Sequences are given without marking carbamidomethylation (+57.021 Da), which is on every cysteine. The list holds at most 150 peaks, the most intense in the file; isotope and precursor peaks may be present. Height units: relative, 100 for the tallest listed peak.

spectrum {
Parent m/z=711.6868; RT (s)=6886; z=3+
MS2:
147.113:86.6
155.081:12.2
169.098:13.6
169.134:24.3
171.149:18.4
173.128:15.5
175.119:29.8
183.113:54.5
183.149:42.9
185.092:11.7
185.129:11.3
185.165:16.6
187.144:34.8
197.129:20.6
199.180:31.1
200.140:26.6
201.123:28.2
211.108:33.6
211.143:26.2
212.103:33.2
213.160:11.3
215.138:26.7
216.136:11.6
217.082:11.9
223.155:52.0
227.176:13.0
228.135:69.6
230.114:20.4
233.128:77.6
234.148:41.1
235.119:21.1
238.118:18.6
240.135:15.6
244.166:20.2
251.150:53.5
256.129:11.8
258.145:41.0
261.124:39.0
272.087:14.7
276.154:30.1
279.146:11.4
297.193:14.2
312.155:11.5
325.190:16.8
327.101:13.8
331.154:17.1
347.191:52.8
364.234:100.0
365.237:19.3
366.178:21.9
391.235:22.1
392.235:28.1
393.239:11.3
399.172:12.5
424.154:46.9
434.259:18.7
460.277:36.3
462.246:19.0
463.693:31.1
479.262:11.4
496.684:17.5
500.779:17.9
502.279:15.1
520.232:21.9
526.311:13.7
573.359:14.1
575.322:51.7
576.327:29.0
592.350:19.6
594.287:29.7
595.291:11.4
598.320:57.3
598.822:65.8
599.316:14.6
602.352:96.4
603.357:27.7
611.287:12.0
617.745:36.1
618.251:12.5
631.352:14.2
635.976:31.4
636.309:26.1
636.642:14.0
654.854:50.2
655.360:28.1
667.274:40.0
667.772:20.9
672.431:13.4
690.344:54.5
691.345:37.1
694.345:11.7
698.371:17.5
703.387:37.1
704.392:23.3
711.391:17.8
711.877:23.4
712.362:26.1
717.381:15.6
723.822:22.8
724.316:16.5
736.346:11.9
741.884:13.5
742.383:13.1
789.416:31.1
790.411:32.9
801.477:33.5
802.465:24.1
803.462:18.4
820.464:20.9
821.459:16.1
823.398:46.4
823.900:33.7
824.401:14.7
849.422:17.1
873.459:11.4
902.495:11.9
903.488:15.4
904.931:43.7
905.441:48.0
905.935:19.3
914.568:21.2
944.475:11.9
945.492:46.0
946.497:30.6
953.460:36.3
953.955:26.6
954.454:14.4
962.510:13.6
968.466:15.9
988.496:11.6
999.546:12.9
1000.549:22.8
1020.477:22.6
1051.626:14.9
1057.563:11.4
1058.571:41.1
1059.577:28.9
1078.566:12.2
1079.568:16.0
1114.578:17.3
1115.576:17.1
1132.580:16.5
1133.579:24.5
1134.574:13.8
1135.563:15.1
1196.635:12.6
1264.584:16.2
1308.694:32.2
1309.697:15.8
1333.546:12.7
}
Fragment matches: y1 at 147.113; y2 at 276.154; y3 at 347.191; y4 at 460.277; y5 at 573.359; y6 at 672.431; y7 at 801.477; y8 at 914.568; y9 at 1051.626; y9++ at 526.311; y11 at 1308.694; y11++ at 654.854; y12++ at 698.371; y13++ at 741.884; y14++ at 823.398; y15++ at 904.931; y16++ at 953.460; y16+++ at 635.976; b2 at 228.135; b3 at 325.190; y2-H2O at 258.145; y7-H2O++ at 392.235; b2-NH3 at 211.108; a2 at 200.140; a3 at 297.193; int(PYM[+31.9898]) at 424.154; int(HIEV) at 479.262; int(PCHIEV) at 736.346; y16+++ iso1 at 636.309; y16+++ iso2 at 636.642; y11++ iso1 at 655.360; y13++ iso1 at 742.383; y14++ iso1 at 823.900; y14++ iso2 at 824.401; y16++ iso1 at 953.955; y16++ iso2 at 954.454; y11 iso1 at 1309.697
Rank 1: INPYM[+31.9898]SSPCHIEVILAEK, 90%
PTMs: dioxidation on M5; Error: +4.9 ppm; Explained intensity: 28%; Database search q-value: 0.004; Species: Caenorhabditis elegans; Neutral mass: 2132.039 Da

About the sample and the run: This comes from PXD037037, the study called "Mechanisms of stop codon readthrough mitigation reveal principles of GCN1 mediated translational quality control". The study covers Caenorhabditis elegans and Homo sapiens. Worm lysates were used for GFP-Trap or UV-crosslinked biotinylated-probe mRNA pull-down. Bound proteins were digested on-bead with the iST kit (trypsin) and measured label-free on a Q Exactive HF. Digestion of the proteins employed trypsin. The instrument in this experiment was Q Exactive HF; ions were fragmented by HCD.